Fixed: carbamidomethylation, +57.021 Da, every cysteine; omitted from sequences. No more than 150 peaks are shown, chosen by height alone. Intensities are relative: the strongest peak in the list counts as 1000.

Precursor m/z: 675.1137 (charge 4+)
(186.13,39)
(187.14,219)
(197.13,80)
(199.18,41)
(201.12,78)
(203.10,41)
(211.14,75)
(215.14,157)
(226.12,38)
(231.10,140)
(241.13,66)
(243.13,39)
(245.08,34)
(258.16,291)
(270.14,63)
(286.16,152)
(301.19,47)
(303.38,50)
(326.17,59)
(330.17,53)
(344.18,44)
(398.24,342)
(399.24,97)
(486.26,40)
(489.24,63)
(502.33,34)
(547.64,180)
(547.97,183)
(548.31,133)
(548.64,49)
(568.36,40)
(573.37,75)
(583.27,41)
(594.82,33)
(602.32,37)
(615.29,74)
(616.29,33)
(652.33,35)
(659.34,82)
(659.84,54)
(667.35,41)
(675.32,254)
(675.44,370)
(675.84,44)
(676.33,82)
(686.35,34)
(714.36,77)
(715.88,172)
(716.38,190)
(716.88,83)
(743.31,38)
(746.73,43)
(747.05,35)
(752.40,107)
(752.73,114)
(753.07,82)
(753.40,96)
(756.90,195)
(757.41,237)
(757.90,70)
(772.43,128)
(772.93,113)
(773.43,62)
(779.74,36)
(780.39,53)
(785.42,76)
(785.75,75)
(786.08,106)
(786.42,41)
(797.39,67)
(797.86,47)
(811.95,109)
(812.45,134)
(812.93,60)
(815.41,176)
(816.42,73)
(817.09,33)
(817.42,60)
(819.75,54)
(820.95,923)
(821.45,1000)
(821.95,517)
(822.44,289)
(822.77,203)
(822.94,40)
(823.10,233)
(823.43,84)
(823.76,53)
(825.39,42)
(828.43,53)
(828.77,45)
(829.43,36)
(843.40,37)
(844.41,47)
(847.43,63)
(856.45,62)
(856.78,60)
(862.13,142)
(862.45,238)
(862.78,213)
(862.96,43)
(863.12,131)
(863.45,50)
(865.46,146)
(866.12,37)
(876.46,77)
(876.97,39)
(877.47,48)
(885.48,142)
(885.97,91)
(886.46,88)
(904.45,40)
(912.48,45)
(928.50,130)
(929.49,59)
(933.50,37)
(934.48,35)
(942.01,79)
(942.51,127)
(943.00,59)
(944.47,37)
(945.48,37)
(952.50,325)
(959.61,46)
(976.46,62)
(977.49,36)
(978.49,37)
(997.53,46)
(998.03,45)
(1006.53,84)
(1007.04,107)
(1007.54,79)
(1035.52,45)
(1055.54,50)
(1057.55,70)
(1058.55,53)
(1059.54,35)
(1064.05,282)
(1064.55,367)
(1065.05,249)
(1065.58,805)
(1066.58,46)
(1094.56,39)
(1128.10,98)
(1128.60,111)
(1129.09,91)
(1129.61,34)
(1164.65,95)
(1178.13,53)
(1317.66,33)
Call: LTEVKDELEPLLELVEQGIIPPGK, carrying a calcium ion in place of two protons (+37.947 Da) at an undetermined site (0.90)
Protein match: Something about silencing protein 10 (UTP3, Q9NQZ2) | Taxon: Homo sapiens | Neutral mass: 2696.426 Da
Assignments: 301.19 y3 | 398.24 y4 | 976.46 y9 | 594.82 y11(2+) | 1317.66 y12 | 659.34 y12(2+) | 715.88 y13(2+) | 772.43 y14(2+) | 820.95 y15(2+) | 885.48 y16(2+) | 942.01 y17(2+) | 1006.53 y18(2+) | 1064.05 y19(2+) | 1128.10 y20(2+) | 752.40 y20(3+) | 785.42 y21(3+) | 828.43 y22(3+) | 862.13 y23(3+) | 215.14 b2 | 344.18 b3 | 815.41 b7 | 928.50 b8 | 1057.55 b9 | 811.95 b14(2+) | 812.45 y15-NH3(2+) | 876.46 y16-H2O(2+) | 933.50 y17-NH3(2+) | 997.53 y18-H2O(2+) | 1055.54 y19-NH3(2+) | 197.13 b2-H2O | 326.17 b3-H2O | 797.39 b7-H2O | 187.14 a2 | 203.10 internal TE-CO | 211.14 internal PL | 231.10 internal TE | 243.13 internal EL | 245.08 internal DE | 330.17 internal TEV | 486.26 internal KDEL | 399.24 y4 isotope | 659.84 y12(2+) isotope | 716.38 y13(2+) isotope | 716.88 y13(2+) 2nd isotope | 752.73 y20(3+) isotope | 753.07 y20(3+) 2nd isotope | 753.40 y20(3+) 3rd isotope | 772.93 y14(2+) isotope | 773.43 y14(2+) 2nd isotope | 785.75 y21(3+) isotope | 786.08 y21(3+) 2nd isotope | 786.42 y21(3+) 3rd isotope | 816.42 b7 isotope | 817.42 b7 2nd isotope | 821.45 y15(2+) isotope | 821.95 y15(2+) 2nd isotope | 828.77 y22(3+) isotope | 942.51 y17(2+) isotope | 998.03 y18-H2O(2+) isotope | 1007.04 y18(2+) isotope | 1007.54 y18(2+) 2nd isotope | 1058.55 b9 isotope | 1059.54 b9 2nd isotope | 1064.55 y19(2+) isotope | 1065.05 y19(2+) 2nd isotope | 1128.60 y20(2+) isotope

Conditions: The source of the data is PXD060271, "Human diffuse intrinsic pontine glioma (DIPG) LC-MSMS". The biological material was derived from Homo sapiens. Digestion of the proteins employed trypsin. MS/MS on Q Exactive HF, fragmentation by HCD.